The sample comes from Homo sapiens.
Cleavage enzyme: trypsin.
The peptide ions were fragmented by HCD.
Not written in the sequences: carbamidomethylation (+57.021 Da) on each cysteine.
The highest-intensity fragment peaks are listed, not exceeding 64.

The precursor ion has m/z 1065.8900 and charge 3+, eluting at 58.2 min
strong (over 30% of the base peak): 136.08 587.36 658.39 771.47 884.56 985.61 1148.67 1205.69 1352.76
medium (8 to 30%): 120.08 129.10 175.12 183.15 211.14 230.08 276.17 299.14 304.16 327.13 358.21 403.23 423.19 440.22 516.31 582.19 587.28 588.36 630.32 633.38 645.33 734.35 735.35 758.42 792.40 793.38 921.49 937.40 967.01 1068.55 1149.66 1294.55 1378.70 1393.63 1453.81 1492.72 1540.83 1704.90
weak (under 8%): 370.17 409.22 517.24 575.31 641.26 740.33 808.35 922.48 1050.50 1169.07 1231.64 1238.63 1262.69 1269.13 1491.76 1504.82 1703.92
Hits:
#1 NDPLFFKPGSQFLYSTFGYTLLAAIVER as its M+1 isotope [80%]
#2 NDPLFFKPGSQ[Deamidated]FLYSTFGYTLLAAIVER [10%]
From protein: Serine beta-lactamase-like protein LACTB, mitochondrial (LACTB, P83111) | Protein positions: 310-337
Explained peaks (first sequence):
120.08	Imm-F
136.08	Imm-Y
175.12	y1
183.15	int PL-CO
211.14	int PL
230.08	b2
276.17	int FK
304.16	y2
327.13	b3
358.21	int PLF
370.17	int PGSQ
403.23	y3
423.19	b4-NH3
440.22	b4
516.31	y4
517.24	int PGSQF
587.28	b5
587.36	y5
630.32	int PGSQFL
633.38	int PLFFK
658.39	y6
734.35	b6
771.47	y7
884.56	y8
985.61	y9
1148.67	y10
1205.69	y11
1269.13	b22 2+
1352.76	y12
1378.70	b12
1453.81	y13
1491.76	b13
1540.83	y14
1703.92	y15